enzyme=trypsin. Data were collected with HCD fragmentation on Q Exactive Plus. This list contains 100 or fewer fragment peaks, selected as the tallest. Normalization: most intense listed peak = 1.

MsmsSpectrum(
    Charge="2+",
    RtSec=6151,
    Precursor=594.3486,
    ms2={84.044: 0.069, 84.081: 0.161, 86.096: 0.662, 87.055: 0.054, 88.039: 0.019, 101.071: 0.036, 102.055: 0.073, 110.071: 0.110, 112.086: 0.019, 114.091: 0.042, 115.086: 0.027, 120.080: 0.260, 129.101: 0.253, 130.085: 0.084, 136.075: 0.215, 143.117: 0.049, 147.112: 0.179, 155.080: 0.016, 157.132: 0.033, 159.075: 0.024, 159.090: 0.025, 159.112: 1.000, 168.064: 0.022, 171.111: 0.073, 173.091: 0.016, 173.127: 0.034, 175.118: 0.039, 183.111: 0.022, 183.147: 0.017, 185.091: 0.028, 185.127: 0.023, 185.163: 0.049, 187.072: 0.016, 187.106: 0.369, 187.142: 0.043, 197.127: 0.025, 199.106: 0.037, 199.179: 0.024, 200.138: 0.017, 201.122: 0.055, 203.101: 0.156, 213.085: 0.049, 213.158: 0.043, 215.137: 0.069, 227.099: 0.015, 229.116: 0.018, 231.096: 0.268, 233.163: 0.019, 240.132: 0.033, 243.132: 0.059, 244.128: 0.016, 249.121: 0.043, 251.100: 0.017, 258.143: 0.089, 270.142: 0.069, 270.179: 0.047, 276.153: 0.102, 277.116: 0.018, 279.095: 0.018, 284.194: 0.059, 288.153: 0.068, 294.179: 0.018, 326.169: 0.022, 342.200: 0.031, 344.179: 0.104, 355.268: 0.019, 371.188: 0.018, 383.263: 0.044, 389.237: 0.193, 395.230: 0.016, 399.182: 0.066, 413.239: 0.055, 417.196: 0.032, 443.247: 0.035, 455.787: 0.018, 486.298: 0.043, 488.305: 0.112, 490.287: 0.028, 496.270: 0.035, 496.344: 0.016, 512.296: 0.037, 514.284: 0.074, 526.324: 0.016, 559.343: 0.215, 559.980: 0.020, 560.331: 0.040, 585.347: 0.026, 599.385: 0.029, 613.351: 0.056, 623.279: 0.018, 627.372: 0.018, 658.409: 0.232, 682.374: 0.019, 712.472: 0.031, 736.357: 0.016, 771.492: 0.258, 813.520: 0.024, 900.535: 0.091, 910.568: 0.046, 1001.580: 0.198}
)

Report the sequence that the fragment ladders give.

For precursor m/z 594.3486 and charge 2+: neutral mass 1186.683 Da.

The y series goes from the C-terminus, and its starting value is water plus a proton (19.018):
y1 147.112: +128.094 = K
y2 276.153: +129.041 = E
y3 389.237: +113.084 = L/I
y4 488.305: +99.068 = V
y5 559.343: +71.038 = A
y6 658.409: +99.066 = V
y7 771.492: +113.083 = L/I
y8 900.535: +129.043 = E
y9 1001.580: +101.045 = T
MH+ exceeds the last y ion by 186.11, corresponding to a gap, perhaps S + V

b ions: N-terminus first, starting mass one proton (1.007):
b 187.106: +186.099 = a gap, perhaps W, or S + V
b 288.153: +101.047 = T
b 417.196: +129.043 = E

Result: (186.099 Da)TELVAVLEK, incomplete where a mass is shown. Read L as L or I.

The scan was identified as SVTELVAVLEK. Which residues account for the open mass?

186.099 Da is SV, whose residues add up to 186.100.
Whole peptide: calculated 1186.681 Da, measured 1186.683.

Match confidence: firm, 99%
Peaks accounted for:
ion	m/z
y1+	147.112
y2+	276.153
y3+	389.237
y4+	488.305
y5+	559.343
y6+	658.409
y7+	771.492
y8+	900.535
y9+	1001.580
b2+	187.106
b3+	288.153
b4+	417.196
y1-H2O+	129.101
y1-NH3+	130.085
y2-H2O+	258.143
b3-H2O+	270.142
b4-H2O+	399.182
b7-H2O+	682.374
a2+	159.112
int. VA-CO	143.117
int. VA	171.111
int. VT-CO	173.127
int. VT-H2O	183.111
int. LV-CO	185.163
int. VT	201.122
int. TE-CO	203.101
int. TE-H2O	213.085
int. LV	213.158
int. EL-CO	215.137
int. TE	231.096
int. EL	243.132
int. VAV	270.179
int. LVA	284.194
int. TEL-H2O	326.169
int. ELV	342.200
int. TEL	344.179
int. LVAV	383.263
int. ELVA	413.239
int. VTEL	443.247
E-H2O immonium	84.044
K-NH3 immonium	84.081
L/I immonium	86.096
E immonium	102.055